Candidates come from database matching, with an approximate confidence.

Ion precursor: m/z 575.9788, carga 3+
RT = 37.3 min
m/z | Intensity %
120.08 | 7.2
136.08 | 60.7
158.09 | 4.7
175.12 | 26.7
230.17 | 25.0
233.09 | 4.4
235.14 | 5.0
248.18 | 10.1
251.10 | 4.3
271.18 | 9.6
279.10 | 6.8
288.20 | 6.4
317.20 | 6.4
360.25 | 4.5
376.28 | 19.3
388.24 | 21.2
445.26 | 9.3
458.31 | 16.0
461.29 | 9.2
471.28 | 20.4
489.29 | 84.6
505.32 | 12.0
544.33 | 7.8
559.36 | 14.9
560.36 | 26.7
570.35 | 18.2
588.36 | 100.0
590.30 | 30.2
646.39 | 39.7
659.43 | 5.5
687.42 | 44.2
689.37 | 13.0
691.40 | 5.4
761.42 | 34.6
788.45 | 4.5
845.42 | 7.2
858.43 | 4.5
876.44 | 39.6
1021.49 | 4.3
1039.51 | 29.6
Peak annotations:
| m/z | ion |
|---|---|
| 175.12 | y1 |
| 288.20 | y2 |
| 458.31 | y4 |
| 559.36 | y5 |
| 646.39 | y6 |
| 761.42 | y7 |
| 876.44 | y8 |
| 1039.51 | y9 |
| 317.20 | b1 |
| 388.24 | b2 |
| 489.29 | b3 |
| 588.36 | b4 |
| 687.42 | b5 |
| 158.09 | y1-NH3 |
| 271.18 | y2-NH3 |
| 858.43 | y8-H2O |
| 1021.49 | y9-H2O |
| 471.28 | b3-H2O |
| 570.35 | b4-H2O |
| 360.25 | a2 |
| 461.29 | a3 |
| 560.36 | a4 |
| 659.43 | a5 |
| 251.10 | int. YD-CO |
| 279.10 | int. YD |
| 136.08 | immonium Y |
| 230.17 | intact tag |
ID: [TMT6plex]-SATVVYDDSTGLIR
ID confidence: 99%
Close rivals: none
Modifications: a TMT 6/10/11-plex tag on the N-terminus
Molecular formula: C72[13C]4H125N18[15N]O26
Backbone bonds with an ion: 12 of 13
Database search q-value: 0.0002
Protein match: Glutamate receptor ionotropic, kainate 3 (Grik3, P42264)
Protein positions: 174-187
Measured neutral mass: 1724.915 Da
Stretches of unproven order: G11-L12

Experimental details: Organism: Rattus norvegicus. Sample details: material: whole brain. The protease here was trypsin. These are HCD spectra acquired on Orbitrap Fusion.